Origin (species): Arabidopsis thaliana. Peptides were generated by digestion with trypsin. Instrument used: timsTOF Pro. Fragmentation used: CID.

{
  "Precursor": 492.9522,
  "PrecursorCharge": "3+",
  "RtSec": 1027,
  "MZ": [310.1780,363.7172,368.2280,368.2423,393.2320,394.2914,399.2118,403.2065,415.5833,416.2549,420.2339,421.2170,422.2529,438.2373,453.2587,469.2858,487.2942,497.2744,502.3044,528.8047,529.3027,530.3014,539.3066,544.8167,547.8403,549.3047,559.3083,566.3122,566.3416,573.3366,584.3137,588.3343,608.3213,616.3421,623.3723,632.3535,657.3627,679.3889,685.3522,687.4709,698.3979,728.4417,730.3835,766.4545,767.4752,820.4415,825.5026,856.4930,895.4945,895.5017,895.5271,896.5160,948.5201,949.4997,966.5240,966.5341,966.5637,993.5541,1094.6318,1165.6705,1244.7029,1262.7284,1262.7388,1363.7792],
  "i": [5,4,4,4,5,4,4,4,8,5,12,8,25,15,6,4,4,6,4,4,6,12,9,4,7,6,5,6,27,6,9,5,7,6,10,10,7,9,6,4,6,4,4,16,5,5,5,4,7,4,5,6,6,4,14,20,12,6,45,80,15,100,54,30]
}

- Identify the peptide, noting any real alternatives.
  ITPAKAESIKQYK
Match confidence: 0.99

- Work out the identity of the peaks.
  y2+ 310.1780, y3+ 438.2373, y4+ 566.3416, y6+ 766.4545, y7+ 895.4945, y8+ 966.5240, y9+ 1094.6318, y10+ 1165.6705, y11+ 1262.7284, y12+ 1363.7792, y3-NH3+ 421.2170, y4-NH3+ 549.3047, y8-H2O+ 948.5201, y8-NH3+ 949.4997, y9-NH3++ 539.3066, y11-H2O+ 1244.7029, b12-NH3++ 657.3627, int. PAKAE 497.2744, int. PAKAES 584.3137

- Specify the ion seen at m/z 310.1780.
  The annotation at m/z 310.1780 is y2+, which stands for the last 2 residues (YK), charge 1+.